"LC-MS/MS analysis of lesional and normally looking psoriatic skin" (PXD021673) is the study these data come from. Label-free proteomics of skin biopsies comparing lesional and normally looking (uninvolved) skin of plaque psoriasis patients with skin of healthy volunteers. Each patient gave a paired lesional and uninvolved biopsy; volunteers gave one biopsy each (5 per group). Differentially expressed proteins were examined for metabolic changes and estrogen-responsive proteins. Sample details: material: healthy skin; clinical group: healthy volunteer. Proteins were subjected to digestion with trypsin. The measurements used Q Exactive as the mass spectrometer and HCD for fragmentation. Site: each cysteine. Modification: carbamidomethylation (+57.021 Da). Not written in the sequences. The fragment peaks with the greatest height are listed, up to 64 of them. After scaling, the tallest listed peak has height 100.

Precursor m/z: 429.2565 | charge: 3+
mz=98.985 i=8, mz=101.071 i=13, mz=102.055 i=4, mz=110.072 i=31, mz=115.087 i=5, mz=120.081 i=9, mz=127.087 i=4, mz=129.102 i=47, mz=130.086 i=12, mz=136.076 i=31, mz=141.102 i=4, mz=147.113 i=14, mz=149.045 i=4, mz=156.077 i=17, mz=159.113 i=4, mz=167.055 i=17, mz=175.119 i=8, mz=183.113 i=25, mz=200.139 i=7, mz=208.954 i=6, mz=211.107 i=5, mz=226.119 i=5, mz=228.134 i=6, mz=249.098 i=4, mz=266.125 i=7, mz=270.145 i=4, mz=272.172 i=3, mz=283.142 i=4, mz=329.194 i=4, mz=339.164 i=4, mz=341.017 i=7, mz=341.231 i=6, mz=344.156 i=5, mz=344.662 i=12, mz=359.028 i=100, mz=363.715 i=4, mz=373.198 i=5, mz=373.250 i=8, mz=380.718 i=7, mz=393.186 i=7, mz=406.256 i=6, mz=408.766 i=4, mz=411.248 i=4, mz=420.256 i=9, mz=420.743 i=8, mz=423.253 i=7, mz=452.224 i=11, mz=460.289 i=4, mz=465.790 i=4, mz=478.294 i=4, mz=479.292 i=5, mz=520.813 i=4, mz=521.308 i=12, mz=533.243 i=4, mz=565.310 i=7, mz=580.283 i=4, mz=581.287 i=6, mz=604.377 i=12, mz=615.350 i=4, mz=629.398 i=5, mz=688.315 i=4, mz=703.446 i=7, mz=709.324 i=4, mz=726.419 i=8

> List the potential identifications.
1. QVQNLVNKSKK | 0.99

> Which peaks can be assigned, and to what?
a1 at 101.07 | y1-H2O at 129.10 | y1-NH3 at 130.09 | y1 at 147.11 | a2 at 200.14 | b2-NH3 at 211.11 | b2 at 228.13 | b3-NH3 at 339.16 | y7++ at 408.77 | precursor-H2O+++ at 423.25 | b4-H2O at 452.22 | y8++ at 465.79 | y9-H2O++ at 520.81 | y9-NH3++ at 521.31 | b5-H2O at 565.31 | y5 at 604.38 | y6 at 703.45

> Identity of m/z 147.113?
Peak m/z 147.113 -> y1: the last residue (K), charge 1+.